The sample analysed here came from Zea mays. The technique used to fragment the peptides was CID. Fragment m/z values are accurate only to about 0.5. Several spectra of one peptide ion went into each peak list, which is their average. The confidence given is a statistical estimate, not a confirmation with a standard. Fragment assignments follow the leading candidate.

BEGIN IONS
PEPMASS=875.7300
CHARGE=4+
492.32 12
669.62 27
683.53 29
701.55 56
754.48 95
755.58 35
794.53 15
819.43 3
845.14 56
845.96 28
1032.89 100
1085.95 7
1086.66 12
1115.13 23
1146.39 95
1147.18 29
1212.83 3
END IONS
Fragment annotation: 701.55 -> y10^2; 794.53 -> y12^2 +AD; 845.14 -> y13^2 +T; 1032.89 -> y16^2 +YLV; 1146.39 -> y19^2 +GGI; 683.53 -> b4; 754.48 -> b5 +A; 755.58 -> b5 iso1
First choice: (tmt)-IILNAVEQVGGIYLVTADHGNAEDM(ox)VK(tmt)R (0.90)
Formula: C148[13C]8H257N39[15N]2O47S | Explained intensity: 77% | Cleavages seen: 7 of 27 | Residues whose order the peaks leave open: I1-N4, V6-V9, G10-I12, Y13-V15, A17-D18, H19-R28